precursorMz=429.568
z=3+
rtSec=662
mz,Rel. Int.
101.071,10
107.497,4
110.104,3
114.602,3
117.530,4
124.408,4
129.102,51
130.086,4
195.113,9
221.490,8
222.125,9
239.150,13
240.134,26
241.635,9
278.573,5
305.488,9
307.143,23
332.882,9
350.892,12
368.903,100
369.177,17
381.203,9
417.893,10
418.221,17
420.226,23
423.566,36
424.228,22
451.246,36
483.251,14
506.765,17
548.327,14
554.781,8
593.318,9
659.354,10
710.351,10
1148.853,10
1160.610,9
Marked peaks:
a1 101.071
y1-H2O 129.102
y1-NH3 130.086
b2-H2O 239.150
b2-NH3 240.134
y2 307.143
b3-NH3 369.177
y3 420.226
precursor-H2O+++ 423.566
y7++ 451.246
b4 483.251
y8-H2O++ 506.765
y4 548.327
y5-NH3 659.354
Best candidate: QKEPQQKIC[Carbamidomethyl]K (confidence 0.99)
Mods: carbamidomethylation on C9
Elemental formula: C54H95N17O17S
Share of listed intensity explained: 50%
Bond coverage: 5 of 9
Residues whose order the peaks leave open: Q1-E3, C9-K10

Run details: Sample details: run type: standard. Note that fragmentation was by HCD. Sample: chemically synthesised peptides.